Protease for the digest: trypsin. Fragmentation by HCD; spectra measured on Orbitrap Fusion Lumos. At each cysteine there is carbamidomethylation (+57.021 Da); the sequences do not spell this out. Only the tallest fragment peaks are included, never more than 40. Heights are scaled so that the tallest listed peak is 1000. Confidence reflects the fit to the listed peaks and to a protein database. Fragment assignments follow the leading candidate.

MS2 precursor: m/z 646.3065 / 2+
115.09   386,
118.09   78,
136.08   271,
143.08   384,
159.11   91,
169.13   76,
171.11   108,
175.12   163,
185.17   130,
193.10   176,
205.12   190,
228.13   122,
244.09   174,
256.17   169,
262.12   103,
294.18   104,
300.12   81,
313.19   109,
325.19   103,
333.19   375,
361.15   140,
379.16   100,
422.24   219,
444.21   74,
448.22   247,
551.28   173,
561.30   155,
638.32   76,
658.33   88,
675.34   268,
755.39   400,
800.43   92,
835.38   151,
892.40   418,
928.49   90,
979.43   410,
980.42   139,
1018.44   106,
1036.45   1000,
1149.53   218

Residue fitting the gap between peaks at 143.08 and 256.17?
The distance between the peaks is 113.09, which fits the residue mass of leucine or isoleucine (L/I), 113.08.

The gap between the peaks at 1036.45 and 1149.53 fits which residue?
gap=113.08; residue=leucine or isoleucine (L/I); residue mass=113.08

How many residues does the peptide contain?
Peptide length = 12 residues.

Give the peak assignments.
175.12 -> y1, 333.19 -> y3, 448.22 -> y4, 561.30 -> y5, 675.34 -> y6, 835.38 -> y7, 892.40 -> y8, 979.43 -> y9, 1036.45 -> y10, 1149.53 -> y11, 143.08 -> b1, 256.17 -> b2, 313.19 -> b3, 1018.44 -> y10-H2O, 115.09 -> a1, 171.11 -> internal-IG, 228.13 -> internal-NL

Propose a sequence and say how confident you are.
(carb)-VIGSGCNLDSAR (90%)

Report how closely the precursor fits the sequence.
Since the calculated m/z is 646.3066, the error works out to -0.2 ppm.

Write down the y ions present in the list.
y1, y3, y4, y5, y6, y7, y8, y9, y10 and y11.